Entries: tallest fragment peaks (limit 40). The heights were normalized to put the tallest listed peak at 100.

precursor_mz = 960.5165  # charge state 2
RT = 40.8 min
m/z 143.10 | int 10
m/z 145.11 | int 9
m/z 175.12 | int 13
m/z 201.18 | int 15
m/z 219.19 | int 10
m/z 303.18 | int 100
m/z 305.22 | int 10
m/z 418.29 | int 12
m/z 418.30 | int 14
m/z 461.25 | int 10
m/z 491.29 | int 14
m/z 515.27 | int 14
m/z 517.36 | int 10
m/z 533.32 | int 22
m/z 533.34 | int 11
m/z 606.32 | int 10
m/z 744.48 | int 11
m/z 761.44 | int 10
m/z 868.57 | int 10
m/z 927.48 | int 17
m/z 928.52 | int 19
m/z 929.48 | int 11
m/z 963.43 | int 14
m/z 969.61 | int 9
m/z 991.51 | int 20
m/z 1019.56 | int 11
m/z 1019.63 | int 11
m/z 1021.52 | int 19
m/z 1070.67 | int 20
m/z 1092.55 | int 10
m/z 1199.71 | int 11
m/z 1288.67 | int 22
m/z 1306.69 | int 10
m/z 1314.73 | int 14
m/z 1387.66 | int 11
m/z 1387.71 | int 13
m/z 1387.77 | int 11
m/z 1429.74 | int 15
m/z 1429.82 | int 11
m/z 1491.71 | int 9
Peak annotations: 175.12 is y1 | 868.57 is y8 | 969.61 is y9 | 1070.67 is y10 | 1199.71 is y11 | 1314.73 is y12 | 1429.74 is y13 | 491.29 is b1 | 606.32 is b2 | 305.22 is whole tag
Best candidate: (+304.21)-WDDETTIASPVILR (99%)
Mods: an iTRAQ 8-plex tag on the N-terminus | Formula: C79[13C]7H138N21[15N]O27 | Monoisotopic mass: 1919.0307 Da | Precursor error: -6.4 ppm | Intensity explained: 21% | Bond coverage: 7 of 13 | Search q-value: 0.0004 | Protein match: 1-phosphatidylinositol 4,5-bisphosphate phosphodiesterase (PLCB2, A0ABI7YBF0) | Residues: 26-39 | Species: Felis catus | Neutral mass: 1919.018 Da | Order not shown by the fragments: I7-L13

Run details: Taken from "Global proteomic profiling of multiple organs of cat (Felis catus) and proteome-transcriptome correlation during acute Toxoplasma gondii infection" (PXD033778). This one is from Felis catus. Conditions of this sample: time: 7 days post-infection. Protease: trypsin. Instrument | TripleTOF 5600.